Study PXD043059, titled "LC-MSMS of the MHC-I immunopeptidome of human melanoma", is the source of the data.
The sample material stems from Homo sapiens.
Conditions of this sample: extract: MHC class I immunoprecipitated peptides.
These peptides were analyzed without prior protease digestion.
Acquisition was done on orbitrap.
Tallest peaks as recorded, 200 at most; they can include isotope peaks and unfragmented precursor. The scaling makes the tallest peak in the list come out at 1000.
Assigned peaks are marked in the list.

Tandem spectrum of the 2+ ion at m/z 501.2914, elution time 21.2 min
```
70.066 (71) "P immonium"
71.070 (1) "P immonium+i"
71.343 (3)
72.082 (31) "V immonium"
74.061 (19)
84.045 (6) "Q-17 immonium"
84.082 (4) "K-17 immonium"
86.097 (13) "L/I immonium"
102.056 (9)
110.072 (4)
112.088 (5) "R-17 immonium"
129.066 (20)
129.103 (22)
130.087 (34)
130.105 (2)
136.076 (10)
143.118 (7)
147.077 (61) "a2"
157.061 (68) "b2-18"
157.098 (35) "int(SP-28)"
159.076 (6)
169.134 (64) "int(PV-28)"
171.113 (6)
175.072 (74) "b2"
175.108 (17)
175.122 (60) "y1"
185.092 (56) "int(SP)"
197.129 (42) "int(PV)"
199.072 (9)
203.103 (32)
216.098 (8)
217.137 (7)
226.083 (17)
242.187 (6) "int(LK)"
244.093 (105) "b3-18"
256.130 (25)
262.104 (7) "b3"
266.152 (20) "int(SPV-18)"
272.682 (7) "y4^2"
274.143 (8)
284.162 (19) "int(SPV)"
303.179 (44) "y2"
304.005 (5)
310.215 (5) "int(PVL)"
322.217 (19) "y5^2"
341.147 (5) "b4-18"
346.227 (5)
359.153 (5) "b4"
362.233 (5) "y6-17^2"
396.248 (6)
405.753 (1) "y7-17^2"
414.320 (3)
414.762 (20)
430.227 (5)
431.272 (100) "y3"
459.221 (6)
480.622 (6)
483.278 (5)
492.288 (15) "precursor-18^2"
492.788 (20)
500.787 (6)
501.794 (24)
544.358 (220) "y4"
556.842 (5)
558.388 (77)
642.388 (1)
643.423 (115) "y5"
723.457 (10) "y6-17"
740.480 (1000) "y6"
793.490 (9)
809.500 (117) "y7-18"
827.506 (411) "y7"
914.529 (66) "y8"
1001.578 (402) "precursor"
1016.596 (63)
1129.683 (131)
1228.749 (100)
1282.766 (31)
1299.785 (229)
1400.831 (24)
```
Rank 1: SSSPVLKQR
Conf.: 99%
Backbone bonds with an ion: 8 of 8 | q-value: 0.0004 | Organism: Homo sapiens | Precursor neutral mass: 1000.568 Da | Residues the ladder does not order: none